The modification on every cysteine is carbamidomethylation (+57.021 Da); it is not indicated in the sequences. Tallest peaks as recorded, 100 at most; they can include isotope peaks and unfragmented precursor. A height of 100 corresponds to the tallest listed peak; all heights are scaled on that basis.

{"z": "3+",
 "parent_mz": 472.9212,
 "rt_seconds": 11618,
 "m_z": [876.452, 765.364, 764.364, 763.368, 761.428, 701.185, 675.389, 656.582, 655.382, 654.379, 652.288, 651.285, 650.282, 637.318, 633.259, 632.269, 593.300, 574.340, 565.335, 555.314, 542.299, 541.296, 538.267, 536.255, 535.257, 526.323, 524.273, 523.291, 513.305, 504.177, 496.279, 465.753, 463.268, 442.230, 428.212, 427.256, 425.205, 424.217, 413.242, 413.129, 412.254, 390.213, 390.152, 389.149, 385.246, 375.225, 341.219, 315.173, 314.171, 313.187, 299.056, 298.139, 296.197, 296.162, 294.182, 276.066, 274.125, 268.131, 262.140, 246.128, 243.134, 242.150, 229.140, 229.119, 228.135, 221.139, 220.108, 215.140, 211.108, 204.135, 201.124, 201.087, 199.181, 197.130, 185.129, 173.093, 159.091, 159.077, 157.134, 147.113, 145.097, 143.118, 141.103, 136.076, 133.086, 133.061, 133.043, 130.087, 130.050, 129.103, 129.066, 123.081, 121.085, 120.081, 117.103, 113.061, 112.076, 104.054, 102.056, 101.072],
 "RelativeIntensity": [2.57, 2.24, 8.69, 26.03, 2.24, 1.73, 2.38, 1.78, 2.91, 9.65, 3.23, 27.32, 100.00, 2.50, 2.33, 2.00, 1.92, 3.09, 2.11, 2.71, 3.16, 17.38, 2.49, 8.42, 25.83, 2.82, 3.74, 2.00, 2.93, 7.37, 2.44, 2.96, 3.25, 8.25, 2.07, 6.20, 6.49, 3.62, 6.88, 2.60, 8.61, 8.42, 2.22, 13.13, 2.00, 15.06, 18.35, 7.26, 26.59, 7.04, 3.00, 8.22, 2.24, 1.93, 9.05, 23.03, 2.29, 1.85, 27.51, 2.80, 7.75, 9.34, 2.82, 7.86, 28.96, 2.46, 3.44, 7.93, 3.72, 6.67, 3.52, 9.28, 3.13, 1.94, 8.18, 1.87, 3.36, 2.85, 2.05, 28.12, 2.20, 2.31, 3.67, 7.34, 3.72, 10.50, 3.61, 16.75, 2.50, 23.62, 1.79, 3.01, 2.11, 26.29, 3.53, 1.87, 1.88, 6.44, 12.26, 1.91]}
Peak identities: 101.07 imm. Q; 102.06 imm. E; 129.10 y1-H2O; 130.09 y1-NH3; 133.04 imm. C(cam); 147.11 y1; 157.13 int. LA-CO; 173.09 int. AE-CO; 185.13 int. LA; 201.09 int. AE; 201.12 int. ID-CO; 211.11 b2-NH3; 215.14 int. EL-CO; 228.14 b2; 229.12 int. ID; 229.14 b2 M+1; 242.15 int. QL; 243.13 int. EL; 246.13 int. CL-CO; 262.14 y2; 268.13 y4 2+; 274.13 int. CL; 276.07 int. DC; 296.16 int. LAE-H2O; 313.19 int. QLA; 314.17 int. LAE; 315.17 int. LAE M+1; 341.22 b3; 375.23 y3; 389.15 int. IDC; 390.15 int. IDC M+1; 412.25 b4; 427.26 int. LAEL; 442.23 int. QLAE; 504.18 int. DCLD; 513.31 a5; 523.29 b5-H2O; 524.27 b5-NH3; 535.26 y4; 536.26 y4 M+1; 541.30 b5; 542.30 b5 M+1; 632.27 y5-H2O; 633.26 y5-NH3; 650.28 y5; 651.29 y5 M+1; 652.29 y5 M+2; 654.38 b6; 655.38 b6 M+1; 763.37 y6; 876.45 y7
Likeliest peptide: VQLAELIDCLDK
Confidence: confident
Modified residues: only the fixed ones
Molecular formula: C61H105N15O21S
Matched intensity: 75%
Protein match: Nucleosome-remodeling factor subunit BPTF (BPTF, Q12830)
Location: 498-509
Taxon: Homo sapiens
Measured neutral mass: 1415.742 Da

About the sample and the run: Sample species: Homo sapiens. Recorded for this sample: material: colorectal tissue, microdissected cells (FFPE); clinical group: adenoma. Peptides were produced with trypsin as the protease. Which fragmentation method? HCD.